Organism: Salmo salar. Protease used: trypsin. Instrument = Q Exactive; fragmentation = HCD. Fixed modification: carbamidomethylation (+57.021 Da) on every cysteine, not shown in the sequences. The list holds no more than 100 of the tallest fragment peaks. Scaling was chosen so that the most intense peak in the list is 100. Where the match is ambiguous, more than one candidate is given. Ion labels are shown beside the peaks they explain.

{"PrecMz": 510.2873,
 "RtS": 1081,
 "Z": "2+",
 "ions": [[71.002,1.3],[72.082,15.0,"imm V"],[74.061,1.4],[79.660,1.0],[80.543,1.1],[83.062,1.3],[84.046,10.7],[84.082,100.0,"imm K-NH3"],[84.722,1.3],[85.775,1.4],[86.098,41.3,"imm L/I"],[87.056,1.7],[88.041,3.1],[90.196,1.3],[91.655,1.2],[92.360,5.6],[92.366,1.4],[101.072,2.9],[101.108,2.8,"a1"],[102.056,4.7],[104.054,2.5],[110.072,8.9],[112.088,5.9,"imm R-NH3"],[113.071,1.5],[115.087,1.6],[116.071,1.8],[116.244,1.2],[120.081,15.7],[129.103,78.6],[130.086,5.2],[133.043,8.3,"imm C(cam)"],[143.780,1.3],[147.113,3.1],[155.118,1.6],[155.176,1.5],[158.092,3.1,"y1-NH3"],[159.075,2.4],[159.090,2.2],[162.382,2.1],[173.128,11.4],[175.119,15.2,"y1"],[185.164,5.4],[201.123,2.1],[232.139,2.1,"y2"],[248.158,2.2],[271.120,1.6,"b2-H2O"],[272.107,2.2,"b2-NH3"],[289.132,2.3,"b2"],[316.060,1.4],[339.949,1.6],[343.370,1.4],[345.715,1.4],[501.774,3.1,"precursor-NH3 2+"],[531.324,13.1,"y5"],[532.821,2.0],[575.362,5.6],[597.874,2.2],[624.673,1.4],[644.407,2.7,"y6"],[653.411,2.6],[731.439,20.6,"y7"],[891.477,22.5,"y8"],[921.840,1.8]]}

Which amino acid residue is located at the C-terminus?
R, arginine.

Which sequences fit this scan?
KCSISLVGR [99%]